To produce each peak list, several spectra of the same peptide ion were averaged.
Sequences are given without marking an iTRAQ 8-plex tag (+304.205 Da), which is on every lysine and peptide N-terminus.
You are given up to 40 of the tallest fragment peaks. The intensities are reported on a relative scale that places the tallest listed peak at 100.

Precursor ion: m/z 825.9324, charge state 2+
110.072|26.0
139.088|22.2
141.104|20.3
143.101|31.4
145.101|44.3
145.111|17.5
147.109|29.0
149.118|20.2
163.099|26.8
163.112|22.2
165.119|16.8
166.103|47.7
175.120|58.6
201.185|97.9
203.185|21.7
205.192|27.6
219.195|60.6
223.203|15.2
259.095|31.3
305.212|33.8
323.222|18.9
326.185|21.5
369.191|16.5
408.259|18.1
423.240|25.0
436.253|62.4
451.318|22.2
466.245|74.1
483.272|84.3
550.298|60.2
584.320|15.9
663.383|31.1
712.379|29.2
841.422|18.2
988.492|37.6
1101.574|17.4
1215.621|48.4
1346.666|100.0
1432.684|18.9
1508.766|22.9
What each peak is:
y1: 175.120
y4: 483.272
y5: 584.320
y6: 712.379
y7: 841.422
y8: 988.492
y9: 1101.574
y10: 1215.621
b1: 436.253
b2: 550.298
b3: 663.383
y3-NH3: 369.191
y4-NH3: 466.245
a1: 408.259
intact tag: 305.212
Proposed peptide: MNIFEQTPPNR
Confidence: 99%
Formula: C65[13C]7H115N20[15N]O21S; Theoretical neutral mass: 1649.8502 Da; Explained intensity: 43%; Protein: Inner membrane protein YagU (yagU, P0AAA1); Protein positions: 1-11; Taxon: Escherichia coli; Residues whose order the peaks leave open: P8-N10

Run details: The sample was obtained from Escherichia coli. Fragmentation used: HCD.